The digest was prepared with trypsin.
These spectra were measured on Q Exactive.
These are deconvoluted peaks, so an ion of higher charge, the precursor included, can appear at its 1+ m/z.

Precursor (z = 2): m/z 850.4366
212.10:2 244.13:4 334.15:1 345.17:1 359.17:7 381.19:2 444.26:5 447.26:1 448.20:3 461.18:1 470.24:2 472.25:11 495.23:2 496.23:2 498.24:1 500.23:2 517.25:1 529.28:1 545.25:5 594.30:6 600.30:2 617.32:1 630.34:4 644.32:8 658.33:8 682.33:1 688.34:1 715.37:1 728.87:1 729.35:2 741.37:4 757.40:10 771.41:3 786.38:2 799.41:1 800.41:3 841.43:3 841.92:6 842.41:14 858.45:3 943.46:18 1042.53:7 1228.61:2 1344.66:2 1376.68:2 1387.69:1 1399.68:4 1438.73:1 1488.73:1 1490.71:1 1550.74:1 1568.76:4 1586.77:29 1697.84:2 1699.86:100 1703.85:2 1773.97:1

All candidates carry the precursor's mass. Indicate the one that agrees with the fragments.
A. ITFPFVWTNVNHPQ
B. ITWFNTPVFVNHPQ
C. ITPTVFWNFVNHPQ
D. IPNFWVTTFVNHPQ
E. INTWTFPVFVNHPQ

IPNFWVTTFVNHPQ, choice D. b and y ions matched in the spectrum: 7 for A, 7 for B, 8 for C, 16 for D and 7 for E.

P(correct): 0.99
What each peak is:
- PN internal, 212.10
- y2, 244.13
- FW internal, 334.15
- PNF internal, 359.17
- y3, 381.19
- a4, 444.26
- NFW internal, 448.20
- b4, 472.25
- y4, 495.23
- FVNH internal, 498.24
- PNFW internal, 545.25
- y5, 594.30
- a5, 630.34
- PNFWV internal, 644.32
- b5, 658.33
- y11(2+), 688.34
- b12(2+), 728.87
- y6, 741.37
- b6, 757.40
- parent-H2O(2+), 841.43
- parent-NH3(2+), 841.92
- y7, 842.41
- b7, 858.45
- y8, 943.46
- y9, 1042.53
- y10, 1228.61
- b12-H2O, 1438.73
- y13-H2O, 1568.76
- y13, 1586.77
- parent, 1699.86